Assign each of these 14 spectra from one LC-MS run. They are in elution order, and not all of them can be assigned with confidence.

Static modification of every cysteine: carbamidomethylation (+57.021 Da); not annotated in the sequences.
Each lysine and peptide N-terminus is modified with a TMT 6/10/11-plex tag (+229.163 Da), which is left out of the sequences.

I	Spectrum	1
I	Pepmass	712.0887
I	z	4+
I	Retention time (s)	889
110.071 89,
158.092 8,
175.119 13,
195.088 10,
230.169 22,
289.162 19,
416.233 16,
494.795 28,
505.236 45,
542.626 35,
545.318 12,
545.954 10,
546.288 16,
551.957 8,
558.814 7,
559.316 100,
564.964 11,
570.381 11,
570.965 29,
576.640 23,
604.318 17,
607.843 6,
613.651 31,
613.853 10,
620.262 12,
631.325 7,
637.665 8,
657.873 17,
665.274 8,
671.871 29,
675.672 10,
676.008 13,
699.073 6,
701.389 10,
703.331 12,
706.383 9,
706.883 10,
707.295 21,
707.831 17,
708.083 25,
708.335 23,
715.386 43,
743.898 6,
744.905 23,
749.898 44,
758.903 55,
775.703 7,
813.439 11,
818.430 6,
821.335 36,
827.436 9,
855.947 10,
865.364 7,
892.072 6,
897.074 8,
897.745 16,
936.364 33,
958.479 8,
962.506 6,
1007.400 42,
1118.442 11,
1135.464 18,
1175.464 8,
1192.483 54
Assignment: ADSQKEPQSSHGQADNSDSEGGR (99%)
Molecular formula: C107[13C]8H183N35[15N]2O47 | Source protein: Filaggrin (Flg, A0A0A6YXI5) | Order taken from the database: A1-D2, S3-Q4, S19-E20
Peaks accounted for: {"y1": 175.119, "y3": 289.162, "y5": 505.236, "y6": 620.262, "y7": 707.295, "y8": 821.335, "y9": 936.364, "y10": 1007.400, "y11": 1135.464, "y12": 1192.483, "y13^2+": 665.274, "b2": 416.233, "b4": 631.325, "b5^2+": 494.795, "b6^2+": 559.316, "b7^2+": 607.843, "b8^2+": 671.871, "b9^2+": 715.386, "b10^2+": 758.903, "b11^2+": 827.436, "b11^3+": 551.957, "b12^2+": 855.947, "b12^3+": 570.965, "b13^3+": 613.651, "b15^3+": 675.672, "y1-NH3": 158.092, "y11-NH3": 1118.442, "y12-NH3": 1175.464, "b9-H2O^2+": 706.383, "b10-H2O^2+": 749.898, "b11-H2O^2+": 818.430, "prec-NH3^4+": 707.831, "internal HG": 195.088, "Imm-H": 110.071, "whole tag": 230.169, "b15^3+ M+1": 676.008, "b9-H2O^2+ M+1": 706.883, "prec-NH3^4+ M+1": 708.083, "prec-NH3^4+ M+2": 708.335}

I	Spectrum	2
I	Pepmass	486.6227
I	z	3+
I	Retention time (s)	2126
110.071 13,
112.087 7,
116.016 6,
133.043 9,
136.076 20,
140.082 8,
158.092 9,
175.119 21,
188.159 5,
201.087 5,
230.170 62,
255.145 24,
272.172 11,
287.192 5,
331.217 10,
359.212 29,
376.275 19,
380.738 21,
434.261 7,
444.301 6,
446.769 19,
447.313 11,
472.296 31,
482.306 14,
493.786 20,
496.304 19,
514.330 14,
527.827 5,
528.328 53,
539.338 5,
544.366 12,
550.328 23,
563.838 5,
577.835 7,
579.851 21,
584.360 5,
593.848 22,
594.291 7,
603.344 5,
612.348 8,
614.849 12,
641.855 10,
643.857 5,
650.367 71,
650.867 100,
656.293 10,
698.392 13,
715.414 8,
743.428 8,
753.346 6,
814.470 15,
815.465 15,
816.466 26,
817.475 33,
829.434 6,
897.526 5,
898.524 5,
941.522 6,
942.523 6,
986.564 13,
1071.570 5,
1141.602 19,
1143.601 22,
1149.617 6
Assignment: ELPEKMPR (99%)
Molecular formula: C59[13C]8H114N14[15N]2O17S | Source protein: Decorin (Dcn, P28654) | Order taken from the database: P3-E4
Peaks accounted for: {"y1": 175.119, "y2": 272.172, "y4^2+": 380.738, "y6": 986.564, "y6^2+": 493.786, "y7^2+": 550.328, "b1": 359.212, "b2": 472.296, "b4": 698.392, "b5^2+": 528.328, "b6^2+": 593.848, "y1-NH3": 158.092, "y2-NH3": 255.145, "a1": 331.217, "a2": 444.301, "internal PEK": 584.360, "Imm-R-NH3": 112.087, "whole tag": 230.170}

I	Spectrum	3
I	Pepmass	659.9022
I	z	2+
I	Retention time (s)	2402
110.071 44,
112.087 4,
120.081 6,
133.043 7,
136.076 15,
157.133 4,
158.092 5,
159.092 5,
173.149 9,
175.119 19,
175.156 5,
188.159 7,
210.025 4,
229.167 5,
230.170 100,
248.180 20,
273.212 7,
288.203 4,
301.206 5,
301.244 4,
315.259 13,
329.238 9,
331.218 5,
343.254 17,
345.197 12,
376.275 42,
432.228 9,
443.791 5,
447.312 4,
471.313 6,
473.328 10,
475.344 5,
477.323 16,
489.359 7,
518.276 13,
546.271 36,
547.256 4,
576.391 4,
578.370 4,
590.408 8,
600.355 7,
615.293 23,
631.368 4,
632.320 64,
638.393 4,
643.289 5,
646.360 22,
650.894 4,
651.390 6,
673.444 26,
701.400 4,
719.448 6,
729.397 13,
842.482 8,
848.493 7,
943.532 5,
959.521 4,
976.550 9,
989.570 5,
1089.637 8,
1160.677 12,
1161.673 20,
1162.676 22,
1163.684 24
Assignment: LQEEITK (95%)
Molecular formula: C53[13C]8H105N11[15N]2O18 | Order taken from the database: none
Peaks accounted for: {"y1": 376.275, "y2": 477.323, "y3": 590.408, "y4": 719.448, "y5": 848.493, "y6": 976.550, "b1": 343.254, "b2": 471.313, "b3": 600.355, "b4": 729.397, "b5": 842.482, "b6": 943.532, "y6-NH3": 959.521, "a1": 315.259, "a4": 701.400, "prec-H2O^2+": 650.894, "prec-NH3^2+": 651.390, "whole tag": 230.170}

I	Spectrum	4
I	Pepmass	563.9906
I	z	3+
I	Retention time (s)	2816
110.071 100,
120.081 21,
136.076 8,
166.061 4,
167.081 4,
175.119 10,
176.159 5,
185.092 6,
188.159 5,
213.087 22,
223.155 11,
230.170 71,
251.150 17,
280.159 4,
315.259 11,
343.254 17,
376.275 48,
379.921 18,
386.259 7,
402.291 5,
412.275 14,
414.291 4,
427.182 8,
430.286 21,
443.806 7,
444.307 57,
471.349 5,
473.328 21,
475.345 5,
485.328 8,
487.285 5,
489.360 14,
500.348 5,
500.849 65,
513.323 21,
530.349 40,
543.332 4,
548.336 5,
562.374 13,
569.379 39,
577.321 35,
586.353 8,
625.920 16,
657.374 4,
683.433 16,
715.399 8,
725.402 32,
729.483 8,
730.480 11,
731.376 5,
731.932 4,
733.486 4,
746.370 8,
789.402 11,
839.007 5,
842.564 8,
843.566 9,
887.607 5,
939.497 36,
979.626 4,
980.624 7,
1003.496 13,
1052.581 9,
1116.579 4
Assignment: AWVEQEGVSVK (90%)
Molecular formula: C71[13C]8H126N16[15N]2O22 | Source protein: Annexin A8 (Anxa8, O35640) | Order taken from the database: A1-W2, Q5-V8
Peaks accounted for: {"y1": 376.275, "y2": 475.345, "y3": 562.374, "b2": 487.285, "b3": 586.353, "b4": 715.399, "whole tag": 230.170}

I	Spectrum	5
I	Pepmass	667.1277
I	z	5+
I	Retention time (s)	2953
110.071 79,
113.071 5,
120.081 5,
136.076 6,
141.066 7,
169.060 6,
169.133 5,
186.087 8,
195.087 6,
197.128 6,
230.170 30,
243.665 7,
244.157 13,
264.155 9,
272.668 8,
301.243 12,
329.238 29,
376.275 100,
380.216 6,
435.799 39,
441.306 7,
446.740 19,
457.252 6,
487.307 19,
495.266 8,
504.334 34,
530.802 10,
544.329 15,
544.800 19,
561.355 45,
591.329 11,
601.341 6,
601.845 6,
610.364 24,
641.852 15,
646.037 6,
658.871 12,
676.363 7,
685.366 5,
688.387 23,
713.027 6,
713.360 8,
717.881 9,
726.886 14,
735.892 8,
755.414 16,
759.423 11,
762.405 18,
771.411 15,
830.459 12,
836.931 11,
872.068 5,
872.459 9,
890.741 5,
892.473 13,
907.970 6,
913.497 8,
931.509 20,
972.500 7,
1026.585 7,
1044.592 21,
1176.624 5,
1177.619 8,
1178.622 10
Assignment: VPFDAATLHTSTAMAAQHGMDDDGTGQK (99%)
Molecular formula: C135[13C]8H225N37[15N]2O48S2 | Source protein: Gelsolin (Gsn, P13020) | Order taken from the database: P2-D4, Q17-G19, M20-G24
Peaks accounted for: {"y1": 376.275, "y2": 504.334, "y3": 561.355, "b1": 329.238, "b4": 688.387, "b5": 759.423, "b6": 830.459, "b7": 931.509, "b8": 1044.592, "b9^2+": 591.329, "b10^2+": 641.852, "b11^2+": 685.366, "b12^2+": 735.892, "b13^2+": 771.411, "b14^2+": 836.931, "b16^2+": 907.970, "b19^3+": 713.027, "b24^3+": 890.741, "y2-NH3": 487.307, "y2-NH3^2+": 244.157, "y3-NH3": 544.329, "y3-NH3^2+": 272.668, "b7-H2O": 913.497, "b8-H2O": 1026.585, "b11-H2O^2+": 676.363, "b12-H2O^2+": 726.886, "b13-H2O^2+": 762.405, "a1": 301.243, "internal GQ": 186.087, "internal HG": 195.087, "Imm-H": 110.071, "Imm-F": 120.081, "whole tag": 230.170, "b19^3+ M+1": 713.360}

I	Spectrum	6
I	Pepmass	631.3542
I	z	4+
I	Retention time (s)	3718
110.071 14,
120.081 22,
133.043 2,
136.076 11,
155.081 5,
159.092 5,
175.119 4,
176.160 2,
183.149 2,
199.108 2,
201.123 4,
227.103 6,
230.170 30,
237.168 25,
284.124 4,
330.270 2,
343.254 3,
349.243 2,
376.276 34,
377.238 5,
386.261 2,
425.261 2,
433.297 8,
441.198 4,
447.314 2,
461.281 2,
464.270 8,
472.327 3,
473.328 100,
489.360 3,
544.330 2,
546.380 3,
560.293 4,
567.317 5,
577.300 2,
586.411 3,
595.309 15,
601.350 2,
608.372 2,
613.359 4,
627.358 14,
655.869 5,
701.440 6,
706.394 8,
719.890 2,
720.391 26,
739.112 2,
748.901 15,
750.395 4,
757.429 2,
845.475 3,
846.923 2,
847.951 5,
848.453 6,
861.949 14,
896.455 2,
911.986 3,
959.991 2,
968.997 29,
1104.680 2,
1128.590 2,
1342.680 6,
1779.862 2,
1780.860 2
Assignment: FSMPGFKGEGPEVDIPK (99%)
Molecular formula: C108[13C]12H187N22[15N]3O31S | Source protein: AHNAK nucleoprotein (Ahnak, E9Q616) | Order taken from the database: P4-F6, P11-E12
Peaks accounted for: {"y1": 376.276, "y2": 473.328, "y2^2+": 237.168, "y3": 586.411, "y4": 701.440, "b1": 377.238, "b2": 464.270, "b3": 595.309, "b6": 896.455, "b7^2+": 627.358, "b8^2+": 655.869, "b9^2+": 720.391, "b10^2+": 748.901, "b12^2+": 861.949, "b14^2+": 968.997, "b3-H2O": 577.300, "b14-H2O^2+": 959.991, "a1": 349.243, "a3": 567.317, "internal PG": 155.081, "internal PE-CO": 199.108, "internal PE": 227.103, "internal EGP": 284.124, "internal PEVD": 441.198, "internal KGE": 544.330, "internal KGEG": 601.350, "internal PGFKGE": 845.475, "Imm-F": 120.081, "whole tag": 230.170}

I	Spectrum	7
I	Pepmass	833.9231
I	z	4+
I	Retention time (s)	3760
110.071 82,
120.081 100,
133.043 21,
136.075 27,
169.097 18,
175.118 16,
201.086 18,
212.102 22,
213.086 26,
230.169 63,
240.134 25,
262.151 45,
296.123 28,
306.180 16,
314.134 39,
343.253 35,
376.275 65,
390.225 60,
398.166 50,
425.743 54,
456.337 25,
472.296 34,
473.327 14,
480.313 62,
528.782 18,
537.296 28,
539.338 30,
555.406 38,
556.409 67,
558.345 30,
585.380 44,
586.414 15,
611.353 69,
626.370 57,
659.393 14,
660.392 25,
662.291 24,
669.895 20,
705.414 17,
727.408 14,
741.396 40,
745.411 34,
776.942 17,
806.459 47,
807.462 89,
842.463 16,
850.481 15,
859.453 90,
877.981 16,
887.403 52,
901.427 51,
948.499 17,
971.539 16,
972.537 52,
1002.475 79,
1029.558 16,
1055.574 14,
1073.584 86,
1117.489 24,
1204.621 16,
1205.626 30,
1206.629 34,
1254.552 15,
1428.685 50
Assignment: TLNFNEEGDAEEAMVDNWRPAQPLK (90%)
Molecular formula: C140[13C]8H228N36[15N]2O47S | Source protein: Carbonic anhydrase 2 (Ca2, P00920) | Order taken from the database: T1-N3, N5-E6, E7-E12, N17-Q22, P23-L24
Peaks accounted for: {"y1": 376.275, "y3": 586.414, "y9^2+": 669.895, "y10^2+": 727.408, "y11^2+": 776.942, "y12^2+": 842.463, "y13^2+": 877.981, "b3": 558.345, "b4": 705.414, "b6": 948.499, "Imm-F": 120.081, "whole tag": 230.169}

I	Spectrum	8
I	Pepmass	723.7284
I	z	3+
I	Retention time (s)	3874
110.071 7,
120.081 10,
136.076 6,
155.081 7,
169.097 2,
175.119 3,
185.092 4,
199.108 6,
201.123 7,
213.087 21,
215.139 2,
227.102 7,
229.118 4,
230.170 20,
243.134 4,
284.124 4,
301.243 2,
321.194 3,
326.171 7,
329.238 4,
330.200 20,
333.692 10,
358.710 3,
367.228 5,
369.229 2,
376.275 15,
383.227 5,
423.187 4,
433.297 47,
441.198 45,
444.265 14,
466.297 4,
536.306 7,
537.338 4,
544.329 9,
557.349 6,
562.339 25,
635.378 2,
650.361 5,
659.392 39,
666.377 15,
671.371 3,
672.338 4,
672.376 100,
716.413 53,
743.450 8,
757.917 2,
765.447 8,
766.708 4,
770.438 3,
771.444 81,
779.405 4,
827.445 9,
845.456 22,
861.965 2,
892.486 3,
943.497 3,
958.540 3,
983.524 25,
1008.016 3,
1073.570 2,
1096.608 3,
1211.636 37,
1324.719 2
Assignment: VDIDVPDLDIEGPEGK (99%)
Molecular formula: C90[13C]8H159N19[15N]2O33 | Source protein: AHNAK nucleoprotein (Ahnak, E9Q616) | Order taken from the database: P6-D7
Peaks accounted for: {"y1": 376.275, "y2": 433.297, "y3": 562.339, "y4": 659.392, "y4^2+": 330.200, "y5": 716.413, "y5^2+": 358.710, "y6": 845.456, "y7": 958.540, "y8": 1073.570, "b1": 329.238, "b2": 444.265, "b3": 557.349, "b4": 672.376, "b5": 771.444, "b7": 983.524, "b8": 1096.608, "b9": 1211.636, "b10": 1324.719, "y3-H2O": 544.329, "y4-H2O^2+": 321.194, "y6-H2O": 827.445, "a1": 301.243, "a5": 743.450, "internal GP": 155.081, "internal PD-CO": 185.092, "internal PE-CO": 199.108, "internal DI-CO": 201.123, "internal PD": 213.087, "internal IE-CO": 215.139, "internal PE": 227.102, "internal DI": 229.118, "internal IE": 243.134, "internal EGP": 284.124, "internal PDL": 326.171, "internal PDLD": 441.198, "whole tag": 230.170}

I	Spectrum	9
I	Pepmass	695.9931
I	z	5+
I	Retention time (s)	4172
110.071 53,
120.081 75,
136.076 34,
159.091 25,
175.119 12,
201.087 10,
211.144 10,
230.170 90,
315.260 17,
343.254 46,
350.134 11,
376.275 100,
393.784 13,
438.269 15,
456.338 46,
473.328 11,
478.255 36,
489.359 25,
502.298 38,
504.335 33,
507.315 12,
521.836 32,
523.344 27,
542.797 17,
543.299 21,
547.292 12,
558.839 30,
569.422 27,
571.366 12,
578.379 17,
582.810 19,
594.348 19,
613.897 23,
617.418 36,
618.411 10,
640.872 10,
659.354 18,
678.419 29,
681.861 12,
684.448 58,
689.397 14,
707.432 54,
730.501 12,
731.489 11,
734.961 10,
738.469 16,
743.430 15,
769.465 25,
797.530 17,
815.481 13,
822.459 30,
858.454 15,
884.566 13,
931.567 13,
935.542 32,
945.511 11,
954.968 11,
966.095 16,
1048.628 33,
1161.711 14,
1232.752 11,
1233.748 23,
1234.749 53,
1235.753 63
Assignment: VPQAIHQLYLDSNKIETIPNGYFK (90%)
Molecular formula: C153[13C]12H258N35[15N]3O43 | Source protein: Prolargin (Prelp, Q9JK53) | Order taken from the database: V1-I5, Y9-K14, I15-N20, G21-Y22
Peaks accounted for: {"y1": 376.275, "y2": 523.344, "y4": 743.430, "b5": 738.469, "b6^2+": 438.269, "b7^2+": 502.298, "b8^2+": 558.839, "b14^3+": 689.397, "Imm-H": 110.071, "Imm-F": 120.081, "Imm-Y": 136.076, "whole tag": 230.170}

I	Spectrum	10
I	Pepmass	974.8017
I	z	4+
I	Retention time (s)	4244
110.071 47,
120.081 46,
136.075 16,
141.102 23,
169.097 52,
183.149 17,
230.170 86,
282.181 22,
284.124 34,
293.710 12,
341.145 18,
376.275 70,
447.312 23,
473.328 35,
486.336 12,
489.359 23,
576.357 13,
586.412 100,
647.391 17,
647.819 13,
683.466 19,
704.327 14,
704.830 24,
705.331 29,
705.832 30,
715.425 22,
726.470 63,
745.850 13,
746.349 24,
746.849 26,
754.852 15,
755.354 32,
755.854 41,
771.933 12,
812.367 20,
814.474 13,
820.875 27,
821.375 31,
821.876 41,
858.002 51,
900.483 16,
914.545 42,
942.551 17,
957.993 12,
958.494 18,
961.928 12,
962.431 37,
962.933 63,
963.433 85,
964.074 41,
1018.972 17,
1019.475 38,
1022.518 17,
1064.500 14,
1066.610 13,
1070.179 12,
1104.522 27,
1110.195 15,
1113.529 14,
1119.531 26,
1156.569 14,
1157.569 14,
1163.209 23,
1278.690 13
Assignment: TLAVKPLSETTDLVFTGVSVTPDPQDPGPVK (90%)
Molecular formula: C168[13C]12H294N37[15N]3O54 | Source protein: Myosin light chain kinase 2, skeletal/cardiac muscle (Mylk2, Q8VCR8) | Order taken from the database: T1-K5, P6-D12, F15-T21, P22-D23, P24-D26, P27-V30
Peaks accounted for: {"y1": 376.275, "y5": 726.470, "y8": 1066.610, "y10": 1278.690, "b5^2+": 486.336, "b12^2+": 858.002, "b13^2+": 914.545, "b14^2+": 964.074, "Imm-F": 120.081, "whole tag": 230.170}

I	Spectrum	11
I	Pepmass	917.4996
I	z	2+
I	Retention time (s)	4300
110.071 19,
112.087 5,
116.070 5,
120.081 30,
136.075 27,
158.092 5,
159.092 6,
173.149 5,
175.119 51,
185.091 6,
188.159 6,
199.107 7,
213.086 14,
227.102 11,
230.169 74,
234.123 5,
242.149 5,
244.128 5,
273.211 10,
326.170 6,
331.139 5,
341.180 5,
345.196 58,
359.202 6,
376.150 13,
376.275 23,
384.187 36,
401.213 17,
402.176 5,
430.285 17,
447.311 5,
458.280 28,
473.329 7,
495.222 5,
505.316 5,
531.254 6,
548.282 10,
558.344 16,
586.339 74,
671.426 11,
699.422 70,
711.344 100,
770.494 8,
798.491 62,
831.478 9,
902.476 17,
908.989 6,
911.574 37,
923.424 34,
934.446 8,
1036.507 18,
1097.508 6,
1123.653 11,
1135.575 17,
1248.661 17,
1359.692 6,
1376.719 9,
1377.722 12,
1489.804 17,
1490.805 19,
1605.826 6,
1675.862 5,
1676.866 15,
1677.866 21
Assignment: DLQLVLPDYFPER (99%)
Molecular formula: C83[13C]4H133N18[15N]O24 | Source protein: BTB/POZ domain-containing protein KCTD12 (Kctd12, Q6WVG3) | Order taken from the database: P7-D8, P11-E12
Peaks accounted for: {"y1": 175.119, "y3": 401.213, "y4": 548.282, "y5": 711.344, "y7": 923.424, "y8": 1036.507, "y9": 1135.575, "y10": 1248.661, "y11": 1376.719, "y12": 1489.804, "b1": 345.196, "b2": 458.280, "b3": 586.339, "b4": 699.422, "b5": 798.491, "b6": 911.574, "b8": 1123.653, "y1-NH3": 158.092, "y3-NH3": 384.187, "y4-NH3": 531.254, "y11-NH3": 1359.692, "a2": 430.285, "a3": 558.344, "a4": 671.426, "a5": 770.494, "prec-NH3^2+": 908.989, "internal PD-CO": 185.091, "internal PE-CO": 199.107, "internal PD": 213.086, "internal PE": 227.102, "internal LQ": 242.149, "internal LPD": 326.170, "internal PDY": 376.150, "Imm-R-NH3": 112.087, "Imm-F": 120.081, "Imm-Y": 136.075, "whole tag": 230.169, "y11 M+1": 1377.722, "y12 M+1": 1490.805}

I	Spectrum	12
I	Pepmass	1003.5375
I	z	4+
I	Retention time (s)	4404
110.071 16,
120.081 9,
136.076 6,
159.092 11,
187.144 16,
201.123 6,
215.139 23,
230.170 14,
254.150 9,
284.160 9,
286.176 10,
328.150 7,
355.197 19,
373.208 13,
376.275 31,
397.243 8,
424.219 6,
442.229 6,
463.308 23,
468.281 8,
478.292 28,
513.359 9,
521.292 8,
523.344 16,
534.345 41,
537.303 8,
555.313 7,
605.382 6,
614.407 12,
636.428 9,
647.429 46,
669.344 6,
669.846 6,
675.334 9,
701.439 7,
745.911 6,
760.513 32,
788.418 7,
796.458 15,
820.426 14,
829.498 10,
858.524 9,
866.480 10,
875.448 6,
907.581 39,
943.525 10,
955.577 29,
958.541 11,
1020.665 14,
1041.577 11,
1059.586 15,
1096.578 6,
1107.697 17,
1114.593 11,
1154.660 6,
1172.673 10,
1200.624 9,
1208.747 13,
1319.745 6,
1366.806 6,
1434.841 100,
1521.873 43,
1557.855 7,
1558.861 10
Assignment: MIMTNPIATGKDPTFDTITYEWAPPGVTQK (60%)
Peaks accounted for: {"y1": 376.275, "y3": 605.382, "y6": 858.524, "y7": 955.577, "y7^2+": 478.292, "b5": 820.426, "b12^2+": 866.480, "b16^2+": 1096.578, "Imm-F": 120.081, "Imm-Y": 136.076, "Imm-W": 159.092, "whole tag": 230.170}
Another precursor seems to contribute: AVLTSQETLFGGSDCTGNFCLFK, 3+, precursor 1004.17. Ions: b3 513.359, y2 523.344, b4 614.407, y3 636.428, b5 701.439, y4 796.458, b6 829.498, y5 943.525, b7 958.541, b8 1059.586, y7 1114.593, b9 1172.673, b10 1319.745

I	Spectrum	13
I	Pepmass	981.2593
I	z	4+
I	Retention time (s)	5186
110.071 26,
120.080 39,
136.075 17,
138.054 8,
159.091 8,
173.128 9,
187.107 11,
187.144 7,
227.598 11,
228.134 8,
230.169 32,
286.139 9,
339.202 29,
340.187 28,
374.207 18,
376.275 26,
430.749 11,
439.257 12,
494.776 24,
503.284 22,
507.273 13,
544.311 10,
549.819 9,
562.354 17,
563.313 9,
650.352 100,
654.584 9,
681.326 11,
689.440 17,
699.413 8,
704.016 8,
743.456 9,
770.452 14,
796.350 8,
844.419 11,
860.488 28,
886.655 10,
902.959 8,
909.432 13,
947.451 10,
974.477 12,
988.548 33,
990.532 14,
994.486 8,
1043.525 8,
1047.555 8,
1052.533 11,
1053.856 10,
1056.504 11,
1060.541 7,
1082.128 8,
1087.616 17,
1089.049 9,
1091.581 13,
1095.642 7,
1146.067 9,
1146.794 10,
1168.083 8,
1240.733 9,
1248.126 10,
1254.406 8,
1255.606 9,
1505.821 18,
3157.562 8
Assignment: AAMFPLQVLGFEVDAVNSVQFSNHTGYAHWK (90%)
Molecular formula: C176[13C]8H271N43[15N]2O48S | Source protein: Pyridoxal kinase (Pdxk, Q8K183) | Order taken from the database: A1-M3, P5-L6, L9-A15, V16-H24, G26-Y27
Peaks accounted for: {"y1": 376.275, "y2": 562.354, "y3": 699.413, "y4": 770.452, "y6": 990.532, "y7": 1091.581, "y16^2+": 1052.533, "b3": 503.284, "b4": 650.352, "b6": 860.488, "b7": 988.548, "b8": 1087.616, "y12-NH3^2+": 844.419, "y15-NH3^2+": 994.486, "y16-H2O^2+": 1043.525, "internal SV": 187.107, "internal QV": 228.134, "internal VDA": 286.139, "internal PLQ": 339.202, "Imm-H": 110.071, "Imm-F": 120.080, "Imm-Y": 136.075, "Imm-W": 159.091, "whole tag": 230.169}

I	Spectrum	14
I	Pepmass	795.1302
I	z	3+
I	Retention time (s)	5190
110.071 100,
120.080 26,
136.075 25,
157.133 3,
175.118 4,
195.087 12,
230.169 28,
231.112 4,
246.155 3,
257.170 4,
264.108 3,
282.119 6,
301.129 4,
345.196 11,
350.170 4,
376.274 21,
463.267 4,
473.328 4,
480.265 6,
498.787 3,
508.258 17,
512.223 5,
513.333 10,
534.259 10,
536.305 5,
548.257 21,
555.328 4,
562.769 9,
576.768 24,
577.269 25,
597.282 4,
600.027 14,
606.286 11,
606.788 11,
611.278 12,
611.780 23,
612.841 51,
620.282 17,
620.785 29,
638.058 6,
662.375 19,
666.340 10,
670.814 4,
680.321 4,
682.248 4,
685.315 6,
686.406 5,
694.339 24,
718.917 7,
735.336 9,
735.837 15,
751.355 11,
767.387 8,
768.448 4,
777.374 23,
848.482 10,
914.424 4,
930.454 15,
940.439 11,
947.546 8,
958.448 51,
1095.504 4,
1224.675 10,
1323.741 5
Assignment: ARPLEEALDVIVSTFHK (99%)
Molecular formula: C103[13C]8H181N25[15N]2O30 | Source protein: Protein S100-A4 (S100a4, P07091) | Order taken from the database: A1-E6, S13-F15
Peaks accounted for: {"y1": 376.274, "y2": 513.333, "y2^2+": 257.170, "y5": 848.482, "y6": 947.546, "b6^2+": 463.267, "b7^2+": 498.787, "b8^2+": 555.328, "b9": 1224.675, "b9^2+": 612.841, "b10": 1323.741, "b10^2+": 662.375, "b11^2+": 718.917, "b12^2+": 768.448, "Imm-H": 110.071, "Imm-F": 120.080, "whole tag": 230.169}

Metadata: The sample was taken from Mus musculus. Sample details: strain: C57BL/6N; sex: male and female mixed in TMT set. Digestion was done with trypsin. Instrument: Orbitrap Exploris 240 (fragmentation by HCD).